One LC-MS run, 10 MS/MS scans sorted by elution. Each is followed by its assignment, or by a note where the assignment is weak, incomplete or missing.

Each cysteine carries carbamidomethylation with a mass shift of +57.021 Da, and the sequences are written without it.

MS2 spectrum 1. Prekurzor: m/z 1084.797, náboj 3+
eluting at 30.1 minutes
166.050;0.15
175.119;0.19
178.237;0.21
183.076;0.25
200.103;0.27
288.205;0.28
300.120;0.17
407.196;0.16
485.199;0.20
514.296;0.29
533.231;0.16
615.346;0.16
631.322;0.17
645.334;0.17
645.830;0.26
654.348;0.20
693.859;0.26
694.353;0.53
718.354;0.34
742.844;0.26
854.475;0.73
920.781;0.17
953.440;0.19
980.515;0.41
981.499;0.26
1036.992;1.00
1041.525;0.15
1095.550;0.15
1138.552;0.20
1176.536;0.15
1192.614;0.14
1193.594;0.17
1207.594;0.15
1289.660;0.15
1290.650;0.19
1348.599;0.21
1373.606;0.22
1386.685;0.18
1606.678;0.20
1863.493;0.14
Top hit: AQPSDNAPEKGNKS(+79.97)PS(+79.97)PPPDGS(+79.97)PAATPEIR - 60%; else AQPS(+79.97)DNAPEKGNKSPS(+79.97)PPPDGS(+79.97)PAATPEIR - 10%; else AQPS(+79.97)DNAPEKGNKS(+79.97)PSPPPDGS(+79.97)PAATPEIR - 10%
The fragments leave the site open.
Assigned peaks, assuming the first: y1 = 175.119; b2-NH3 = 183.076; b2 = 200.103; y2 = 288.205; internal PSD = 300.120; internal PPPD = 407.196; internal PSDNA = 485.199; y4 = 514.296; y5 = 615.346; y13-H3PO4^2+ = 645.334; y13-H3PO4^2+ iso1 = 645.830; y14-H3PO4^2+ = 693.859; y14^2+ = 742.844; y8 = 854.475; y10-H3PO4 = 980.515; y11-H3PO4 = 1095.550; y13-H3PO4 = 1289.660

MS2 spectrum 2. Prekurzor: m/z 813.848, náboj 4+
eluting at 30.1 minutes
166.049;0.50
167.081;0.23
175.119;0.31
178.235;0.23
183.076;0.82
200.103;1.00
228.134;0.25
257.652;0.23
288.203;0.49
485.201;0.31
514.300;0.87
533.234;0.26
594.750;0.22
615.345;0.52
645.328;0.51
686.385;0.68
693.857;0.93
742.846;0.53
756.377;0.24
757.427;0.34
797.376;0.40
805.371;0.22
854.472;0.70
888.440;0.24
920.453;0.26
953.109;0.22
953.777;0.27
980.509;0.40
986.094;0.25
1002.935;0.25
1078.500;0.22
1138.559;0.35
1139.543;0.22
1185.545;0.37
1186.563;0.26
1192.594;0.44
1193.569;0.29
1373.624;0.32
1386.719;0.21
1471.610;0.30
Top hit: AQPSDNAPEKGNKS(+79.97)PS(+79.97)PPPDGS(+79.97)PAATPEIR - 55%; else AQPS(+79.97)DNAPEKGNKS(+79.97)PSPPPDGS(+79.97)PAATPEIR - 10%; else AQPS(+79.97)DNAPEKGNKSPS(+79.97)PPPDGS(+79.97)PAATPEIR - 10%
The fragments leave the site open.
Assigned peaks, assuming the first: y1 = 175.119; b2-NH3 = 183.076; b2 = 200.103; y4^2+ = 257.652; y2 = 288.203; internal PSDNA = 485.201; y4 = 514.300; y5 = 615.345; y13-H3PO4^2+ = 645.328; y6 = 686.385; y14-H3PO4^2+ = 693.857; y14^2+ = 742.846; y7 = 757.427; y8 = 854.472; y10-H3PO4 = 980.509; y27^3+ = 986.094; y10 = 1078.500; y12-H3PO4 = 1192.594; y14-H3PO4 = 1386.719

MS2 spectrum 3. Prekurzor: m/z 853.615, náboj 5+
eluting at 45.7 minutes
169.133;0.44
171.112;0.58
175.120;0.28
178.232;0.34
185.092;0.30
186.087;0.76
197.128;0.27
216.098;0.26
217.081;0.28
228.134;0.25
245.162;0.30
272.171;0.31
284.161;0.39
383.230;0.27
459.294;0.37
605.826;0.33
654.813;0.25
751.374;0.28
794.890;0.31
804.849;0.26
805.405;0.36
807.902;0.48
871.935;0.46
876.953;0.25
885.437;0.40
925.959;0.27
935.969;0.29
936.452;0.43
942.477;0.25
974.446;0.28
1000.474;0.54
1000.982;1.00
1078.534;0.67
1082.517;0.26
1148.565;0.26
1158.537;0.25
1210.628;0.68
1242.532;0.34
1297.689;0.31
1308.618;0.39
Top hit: KGPGSHDAVQPRPSAEQQEPVSPVVSPQ(+0.98)QS(+79.97)PPTSPHTWR - 25%; else KGPGSHDAVQPRPSAEQQEPVSPVVSPQQ(+0.98)S(+79.97)PPTSPHTWR - 20%; else KGPGSHDAVQPRPSAEQQEPVSPVVSPQQS(+79.97)PPTSPHTWR isolated at M+1 - 5%
Either deamidation, or the instrument picked a heavier isotope.
Assigned peaks, assuming the first: y1 = 175.120; internal PVS = 284.161; internal VSPV = 383.230; y13-H3PO4^2+ = 751.374; y14-H3PO4^2+ = 794.890; b16^2+ = 807.902; b17^2+ = 871.935; b18^2+ = 935.969; y17-H3PO4^2+ = 942.477; b19^2+ = 1000.474; b19^2+ iso1 = 1000.982; y9 = 1078.534; y21-H3PO4^2+ = 1148.565

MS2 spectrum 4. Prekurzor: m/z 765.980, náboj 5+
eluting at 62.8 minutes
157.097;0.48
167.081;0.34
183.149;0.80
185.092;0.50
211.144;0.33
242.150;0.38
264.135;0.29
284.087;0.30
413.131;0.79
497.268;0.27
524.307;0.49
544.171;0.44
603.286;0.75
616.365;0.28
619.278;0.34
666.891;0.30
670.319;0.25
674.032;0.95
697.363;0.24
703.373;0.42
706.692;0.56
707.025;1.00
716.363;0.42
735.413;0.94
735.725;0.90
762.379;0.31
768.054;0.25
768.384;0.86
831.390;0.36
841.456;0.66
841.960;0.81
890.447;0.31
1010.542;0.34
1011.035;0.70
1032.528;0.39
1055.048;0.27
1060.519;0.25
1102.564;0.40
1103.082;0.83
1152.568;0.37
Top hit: IAKTPS(+79.97)PPEEPSPLPS(+79.97)PTASPN(+0.98)HTLAPASPAPVRPR - 55%
Assigned peaks: y10^2+ = 524.307; y12^2+ = 616.365; y13^2+ = 666.891; y14^2+ = 735.413; precursor-H2O^5+ = 762.379; y22^3+ = 768.054; y16^2+ = 841.456; y16^2+ iso1 = 841.960; y20-H2O^2+ = 1010.542; y20-NH3^2+ = 1011.035; b10-H3PO4 = 1032.528; y22-H3PO4^2+ = 1102.564

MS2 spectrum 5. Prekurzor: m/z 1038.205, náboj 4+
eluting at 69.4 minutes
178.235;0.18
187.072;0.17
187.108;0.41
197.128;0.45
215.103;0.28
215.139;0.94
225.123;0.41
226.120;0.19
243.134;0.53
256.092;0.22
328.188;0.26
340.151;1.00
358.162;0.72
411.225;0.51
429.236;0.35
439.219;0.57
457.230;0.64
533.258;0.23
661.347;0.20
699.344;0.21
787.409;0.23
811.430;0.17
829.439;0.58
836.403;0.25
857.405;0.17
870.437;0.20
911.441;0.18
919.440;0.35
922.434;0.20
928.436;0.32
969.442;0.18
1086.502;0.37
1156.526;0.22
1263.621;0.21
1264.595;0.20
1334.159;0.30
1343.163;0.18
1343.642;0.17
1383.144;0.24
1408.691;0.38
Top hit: EIDVLEFGES(+79.97)APAASKENSAAPSPGRPQS(+79.97)AS(+79.97)PAKEEQK - 15%; else EIDVLEFGESAPAASKENS(+79.97)AAPSPGRPQS(+79.97)AS(+79.97)PAKEEQK - 10%; else EIDVLEFGESAPAAS(+79.97)KENSAAPSPGRPQS(+79.97)AS(+79.97)PAKEEQK - 10%; else EIDVLEFGES(+79.97)APAASKENSAAPS(+79.97)PGRPQSAS(+79.97)PAKEEQK - 10%
The fragments leave the site open.
Assigned peaks, assuming the first: internal GE = 187.072; internal DV-CO = 187.108; internal DV = 215.103; a2 = 215.139; b2-H2O = 225.123; internal PQ = 226.120; b2 = 243.134; internal IDV = 328.188; b3-H2O = 340.151; b3 = 358.162; a4 = 429.236; b4-H2O = 439.219; b4 = 457.230; y4 = 533.258; y5 = 661.347; y7-H2O = 811.430; y7 = 829.439; y15-H3PO4^2+ = 836.403

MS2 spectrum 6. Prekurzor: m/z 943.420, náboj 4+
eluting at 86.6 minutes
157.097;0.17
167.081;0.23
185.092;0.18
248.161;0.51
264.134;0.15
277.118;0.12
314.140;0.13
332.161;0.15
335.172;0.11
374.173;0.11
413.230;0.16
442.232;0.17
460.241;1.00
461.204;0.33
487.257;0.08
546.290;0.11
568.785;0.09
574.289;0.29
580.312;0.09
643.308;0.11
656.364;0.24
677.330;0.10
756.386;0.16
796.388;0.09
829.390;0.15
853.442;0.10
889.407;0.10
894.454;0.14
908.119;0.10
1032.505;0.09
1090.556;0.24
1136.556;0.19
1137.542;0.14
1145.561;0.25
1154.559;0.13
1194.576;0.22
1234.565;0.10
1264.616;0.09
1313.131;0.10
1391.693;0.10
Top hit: SPFEIIS(+79.97)PPAS(+79.97)PPEMTGQRVPSAPGQES(+79.97)PVPDTK - 85%
PTMs: phosphorylation on S7, phosphorylation on S11 and phosphorylation on S28
Monoisotopic mass: 3769.6389 Da
Share of listed intensity explained: 65%
Assigned peaks: a2 = 157.097; b2-H2O = 167.081; b2 = 185.092; y2 = 248.161; internal FE = 277.118; b3 = 332.161; internal PFE = 374.173; y4-H2O = 442.232; y4 = 460.241; b4 = 461.204; internal PFEI = 487.257; a5 = 546.290; y11-H3PO4^2+ = 568.785; b5 = 574.289; y6 = 656.364; b8-H3PO4 = 853.442; y20-H3PO4^2+ = 1032.505; y11-H3PO4 = 1136.556; y22-H3PO4^2+ = 1145.561; y23-NH3^2+ = 1234.565; y14-H3PO4 = 1391.693

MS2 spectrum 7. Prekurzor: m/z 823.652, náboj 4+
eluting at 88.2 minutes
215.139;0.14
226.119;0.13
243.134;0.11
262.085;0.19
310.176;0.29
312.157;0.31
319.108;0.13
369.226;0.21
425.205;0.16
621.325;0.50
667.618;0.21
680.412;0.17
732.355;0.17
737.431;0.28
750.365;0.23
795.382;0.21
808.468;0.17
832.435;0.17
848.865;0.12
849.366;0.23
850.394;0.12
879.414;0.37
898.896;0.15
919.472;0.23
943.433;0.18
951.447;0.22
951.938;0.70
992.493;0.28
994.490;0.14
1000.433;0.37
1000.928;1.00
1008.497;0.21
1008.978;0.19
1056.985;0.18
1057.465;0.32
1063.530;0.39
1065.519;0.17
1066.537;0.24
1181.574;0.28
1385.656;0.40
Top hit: ELSSAVSPPNLHSDTPTFSY(+79.97)ASLAGPTIPPR isolated at M+2 - 20%; else ELSSAVS(+79.97)PPNLHSDTPTFSYASLAGPTIPPR isolated at M+2 - 20%
The fragments leave the site open.
Assigned peaks, assuming the first: a2 = 215.139; b2 = 243.134; b3-H2O = 312.157; y3 = 369.226; y6 = 680.412; y20^3+ = 732.355; y7 = 737.431; y8 = 808.468

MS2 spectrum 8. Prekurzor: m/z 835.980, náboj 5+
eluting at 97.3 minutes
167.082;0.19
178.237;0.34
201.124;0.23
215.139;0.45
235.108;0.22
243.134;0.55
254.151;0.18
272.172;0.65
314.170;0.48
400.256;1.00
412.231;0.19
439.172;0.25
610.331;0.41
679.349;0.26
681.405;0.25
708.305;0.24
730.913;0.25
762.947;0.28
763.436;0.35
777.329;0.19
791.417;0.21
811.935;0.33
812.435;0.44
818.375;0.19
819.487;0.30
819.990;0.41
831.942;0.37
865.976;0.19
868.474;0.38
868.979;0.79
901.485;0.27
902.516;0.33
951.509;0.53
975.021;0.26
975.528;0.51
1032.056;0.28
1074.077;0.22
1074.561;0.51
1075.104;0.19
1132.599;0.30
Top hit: RLS(+79.97)LQLPILHHAYLPSIGGVDASCVS(+79.97)PCVS(+79.97)PTAS(+79.97)PR - 55%; else RLS(+79.97)LQLPILHHAYLPSIGGVDAS(+79.97)CVSPCVS(+79.97)PTAS(+79.97)PR - 10%
The fragments leave the site open.
Assigned peaks, assuming the first: y2 = 272.172; y4-H3PO4 = 412.231; y3 = 439.172; y6-H3PO4 = 610.331; b12-H3PO4^2+ = 681.405; y6 = 708.305; b13-H3PO4^2+ = 762.947; y7-H3PO4 = 777.329; b6 = 791.417; b13^2+ = 811.935; b13^2+ iso1 = 812.435; b14-H3PO4^2+ = 819.487; b14-H3PO4^2+ iso1 = 819.990; b14^2+ = 868.474; b14^2+ iso1 = 868.979; b16-H2O^2+ = 951.509; b19^2+ = 1074.077

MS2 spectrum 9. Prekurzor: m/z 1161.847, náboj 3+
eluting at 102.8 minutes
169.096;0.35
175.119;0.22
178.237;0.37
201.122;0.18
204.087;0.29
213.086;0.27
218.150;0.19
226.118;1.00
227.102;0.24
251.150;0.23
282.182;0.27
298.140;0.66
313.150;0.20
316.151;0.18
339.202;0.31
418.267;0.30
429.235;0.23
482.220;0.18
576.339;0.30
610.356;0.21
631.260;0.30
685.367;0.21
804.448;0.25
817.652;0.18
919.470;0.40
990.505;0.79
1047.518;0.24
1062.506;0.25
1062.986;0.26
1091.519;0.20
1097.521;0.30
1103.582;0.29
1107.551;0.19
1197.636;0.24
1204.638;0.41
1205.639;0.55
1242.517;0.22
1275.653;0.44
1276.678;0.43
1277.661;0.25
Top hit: HLS(+79.97)NVSSTGS(+79.97)IDMVDS(+79.97)PQLATLADEVSASLAK - 20%; else HLS(+79.97)NVSS(+79.97)TGSIDMVDS(+79.97)PQLATLADEVSASLAK - 20%; else HLS(+79.97)NVS(+79.97)STGSIDMVDS(+79.97)PQLATLADEVSASLAK - 15%; else HLS(+79.97)NVSST(+79.97)GSIDMVDS(+79.97)PQLATLADEVSASLAK - 10%
The fragments leave the site open.
Assigned peaks, assuming the first: y2-NH3 = 201.122; y2 = 218.150; b2 = 251.150; internal EVS-H2O = 298.140; internal EVS = 316.151; internal PQL = 339.202; y4 = 418.267; y6 = 576.339; b5 = 631.260; y8 = 804.448; y9 = 919.470; y10 = 990.505; y11 = 1103.582; y12 = 1204.638; y12 iso1 = 1205.639

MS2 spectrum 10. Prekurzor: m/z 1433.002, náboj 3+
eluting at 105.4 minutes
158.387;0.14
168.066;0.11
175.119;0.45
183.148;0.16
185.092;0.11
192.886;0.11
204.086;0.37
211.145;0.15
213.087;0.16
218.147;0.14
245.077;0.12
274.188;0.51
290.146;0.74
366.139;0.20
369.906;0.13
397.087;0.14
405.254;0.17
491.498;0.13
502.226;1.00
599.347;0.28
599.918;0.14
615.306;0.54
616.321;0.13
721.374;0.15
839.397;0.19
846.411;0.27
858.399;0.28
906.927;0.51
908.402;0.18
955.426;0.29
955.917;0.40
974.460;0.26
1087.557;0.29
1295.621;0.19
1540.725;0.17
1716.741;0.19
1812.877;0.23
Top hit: IPPPPLAS(+79.97)VDLDEDFLFTEPLPPPLEFAN(+0.98)S(+79.97)FDIPDDR - 90%
PTMs: phosphorylation on S8, deamidation on N29 and phosphorylation on S30
Monoisotopic mass: 4295.9521 Da
Share of listed intensity explained: 53%
Assigned peaks: y1 = 175.119; a2 = 183.148; internal PD-CO = 185.092; b2 = 211.145; internal PD = 213.087; internal DE = 245.077; y2 = 290.146; b4 = 405.254; y4 = 502.226; y5 = 615.306; y15-H3PO4^2+ = 858.399; y16-H3PO4^2+ = 906.927; y16^2+ = 955.917; b12 = 1295.621; y14 = 1716.741

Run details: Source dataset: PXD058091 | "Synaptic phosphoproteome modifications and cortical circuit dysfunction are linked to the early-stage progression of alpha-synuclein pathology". The sample analysed here came from Mus musculus. Experimental condition: strain: C57; material: sensorimotor cortex homogenate; treatment: monomeric alpha-synuclein (control); time: 3 months post-injection; extract: phosphopeptide enrichment (PolyMAC). Protease used: trypsin. The instrument in this experiment was Orbitrap Fusion Lumos; ions were fragmented by HCD.